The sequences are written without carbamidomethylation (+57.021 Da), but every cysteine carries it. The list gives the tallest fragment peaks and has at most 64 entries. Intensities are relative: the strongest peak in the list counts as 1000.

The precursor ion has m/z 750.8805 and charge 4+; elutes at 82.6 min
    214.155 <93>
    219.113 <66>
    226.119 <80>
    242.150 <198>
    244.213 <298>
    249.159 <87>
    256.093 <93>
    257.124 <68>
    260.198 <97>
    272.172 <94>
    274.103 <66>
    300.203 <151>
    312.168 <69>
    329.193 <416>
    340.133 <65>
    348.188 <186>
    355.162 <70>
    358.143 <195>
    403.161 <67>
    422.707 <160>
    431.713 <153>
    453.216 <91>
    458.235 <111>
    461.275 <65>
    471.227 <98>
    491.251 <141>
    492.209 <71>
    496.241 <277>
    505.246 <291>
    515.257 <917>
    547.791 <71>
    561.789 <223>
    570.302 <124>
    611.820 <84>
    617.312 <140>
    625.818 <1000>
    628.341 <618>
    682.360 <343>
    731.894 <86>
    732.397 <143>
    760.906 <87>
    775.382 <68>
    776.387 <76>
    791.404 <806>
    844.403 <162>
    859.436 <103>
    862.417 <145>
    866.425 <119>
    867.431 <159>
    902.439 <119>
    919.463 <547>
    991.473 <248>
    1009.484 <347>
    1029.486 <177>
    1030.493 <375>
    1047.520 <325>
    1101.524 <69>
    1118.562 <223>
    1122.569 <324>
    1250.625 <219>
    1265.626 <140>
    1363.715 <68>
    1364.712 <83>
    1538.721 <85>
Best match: AVAHHTSASFIQIVGSEFAQQYLGEGPR (confident)
Modifications: none
Formula: C134H202N38O41
Calculated mass: 2999.4890 Da
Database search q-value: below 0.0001
Order not shown by the fragments: A1-A3, H4-T6, S7-A8, G15-E17, P27-R28
Peak annotations:
a3	214.155
internal FA	219.113
b3	242.150
internal GSE-H2O	256.093
internal QQ	257.124
y2	272.172
internal GSE	274.103
y3-NH3	312.168
y3	329.193
b9-H2O^2	422.707
b9^2	431.713
y4	458.235
b10-H2O^2	496.241
b10^2	505.246
y5	515.257
b11^2	561.789
b6	617.312
b12^2	625.818
y6	628.341
b13^2	682.360
b14^2	731.894
b14^2 isotope	732.397
b8	775.382
y7	791.404
b9-H2O	844.403
b17-H2O^2	859.436
b9	862.417
y16-NH3^2	867.431
y8-NH3	902.439
y8	919.463
b10-H2O	991.473
b10	1009.484
y9-NH3	1030.493
y9	1047.520
y10-NH3	1101.524
y10	1118.562
b11	1122.569
b12	1250.625
y11	1265.626
b13	1363.715
b13 isotope	1364.712
y14	1538.721

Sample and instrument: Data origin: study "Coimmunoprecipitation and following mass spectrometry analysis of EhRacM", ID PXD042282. The sample is from Entamoeba histolytica HM-1:IMSS. Recorded for this sample: strain: HM-1:IMSS; material: trophozoites; genotype: empty vector (pEhEx-HA mock); treatment: DSP crosslinking; medium: BIS medium; extract: anti-HA co-immunoprecipitation eluate. Peptides were generated by digestion with trypsin. MS/MS acquired on Orbitrap Fusion Lumos.